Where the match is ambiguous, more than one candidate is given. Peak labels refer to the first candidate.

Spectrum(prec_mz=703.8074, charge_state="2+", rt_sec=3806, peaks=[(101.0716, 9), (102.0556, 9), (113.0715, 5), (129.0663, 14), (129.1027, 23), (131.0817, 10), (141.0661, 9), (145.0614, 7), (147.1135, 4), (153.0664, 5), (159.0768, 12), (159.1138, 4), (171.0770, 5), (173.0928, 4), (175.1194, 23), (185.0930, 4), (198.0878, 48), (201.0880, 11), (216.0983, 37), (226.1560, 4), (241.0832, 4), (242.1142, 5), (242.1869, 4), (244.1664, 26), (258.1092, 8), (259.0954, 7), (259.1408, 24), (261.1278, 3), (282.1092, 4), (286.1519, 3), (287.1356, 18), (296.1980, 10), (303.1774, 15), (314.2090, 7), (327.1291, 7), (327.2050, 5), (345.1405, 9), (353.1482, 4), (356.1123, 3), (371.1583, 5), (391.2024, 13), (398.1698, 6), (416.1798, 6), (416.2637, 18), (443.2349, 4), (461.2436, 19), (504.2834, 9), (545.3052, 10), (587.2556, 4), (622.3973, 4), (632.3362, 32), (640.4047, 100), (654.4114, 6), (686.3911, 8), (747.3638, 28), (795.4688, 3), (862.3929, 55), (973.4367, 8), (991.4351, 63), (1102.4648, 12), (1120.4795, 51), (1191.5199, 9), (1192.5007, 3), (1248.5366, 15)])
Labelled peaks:
m/z 991.44: y8
m/z 862.39: y7
m/z 1120.48: y9
m/z 198.09: b3-H2O
m/z 216.10: b3
m/z 632.34: y5
m/z 747.36: y6
m/z 259.14: a4
m/z 175.12: y1
m/z 287.14: b4
m/z 416.26: y3
m/z 303.18: y2
m/z 1248.54: y11
m/z 129.07: internal-GA
m/z 159.08: b2
m/z 1102.46: y9-H2O
m/z 201.09: internal-AE
m/z 131.08: a2
m/z 545.31: y4
m/z 141.07: b2-H2O
m/z 102.06: imm E
m/z 101.07: imm Q
m/z 1191.52: y10
m/z 345.14: internal-SGAE
m/z 258.11: internal-GAE
m/z 259.10: internal-EE
m/z 145.06: internal-SG
m/z 398.17: b5-H2O
m/z 416.18: b5
m/z 587.26: y10-H2O 2+
m/z 241.08: internal-EE-H2O
m/z 173.09: internal-AE-CO
m/z 286.15: y2-NH3
First choice: ASGAEEDDSELQR, high, 99%
Modified residues: none
Molecular formula: C54H87N17O27
Bond coverage: 11 of 12
Protein's organism: Mus musculus
Order not fixed by the main ion series: A1-S2

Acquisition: Sample species: Mus musculus. Proteins were subjected to digestion with trypsin. Instrument: Q Exactive Plus, HCD.